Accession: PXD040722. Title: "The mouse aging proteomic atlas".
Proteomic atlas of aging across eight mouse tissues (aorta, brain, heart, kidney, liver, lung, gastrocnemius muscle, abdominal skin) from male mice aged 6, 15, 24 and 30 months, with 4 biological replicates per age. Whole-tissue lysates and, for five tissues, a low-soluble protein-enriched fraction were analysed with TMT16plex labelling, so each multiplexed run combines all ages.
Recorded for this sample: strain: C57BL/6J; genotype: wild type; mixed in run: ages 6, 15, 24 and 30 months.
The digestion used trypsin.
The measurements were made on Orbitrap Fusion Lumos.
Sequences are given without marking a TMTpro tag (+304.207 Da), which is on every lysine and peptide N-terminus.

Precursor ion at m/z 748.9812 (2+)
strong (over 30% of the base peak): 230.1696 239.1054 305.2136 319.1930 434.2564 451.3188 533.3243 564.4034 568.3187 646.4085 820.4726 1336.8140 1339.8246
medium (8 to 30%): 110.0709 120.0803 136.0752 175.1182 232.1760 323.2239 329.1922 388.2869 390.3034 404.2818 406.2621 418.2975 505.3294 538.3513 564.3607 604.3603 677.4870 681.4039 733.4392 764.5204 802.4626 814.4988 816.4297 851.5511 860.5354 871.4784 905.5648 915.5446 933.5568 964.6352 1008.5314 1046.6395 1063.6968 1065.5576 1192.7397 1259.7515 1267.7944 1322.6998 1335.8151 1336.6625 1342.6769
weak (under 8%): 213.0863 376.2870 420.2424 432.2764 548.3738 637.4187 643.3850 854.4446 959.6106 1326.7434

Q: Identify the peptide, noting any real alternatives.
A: EVLSSILK [0.99]

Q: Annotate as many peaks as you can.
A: 451.3188 y1; 564.4034 y2; 677.4870 y3; 764.5204 y4; 851.5511 y5; 964.6352 y6; 1063.6968 y7; 434.2564 b1; 533.3243 b2; 646.4085 b3; 733.4392 b4; 820.4726 b5; 933.5568 b6; 1046.6395 b7; 802.4626 b5-18; 915.5446 b6-18; 406.2621 a1; 505.3294 a2; 905.5648 a6; 305.2136 whole tag

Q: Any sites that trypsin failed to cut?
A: None present.

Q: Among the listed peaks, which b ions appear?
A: b1, b2, b3, b4, b5, b6 and b7.

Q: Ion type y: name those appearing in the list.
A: y1, y2, y3, y4, y5, y6 and y7.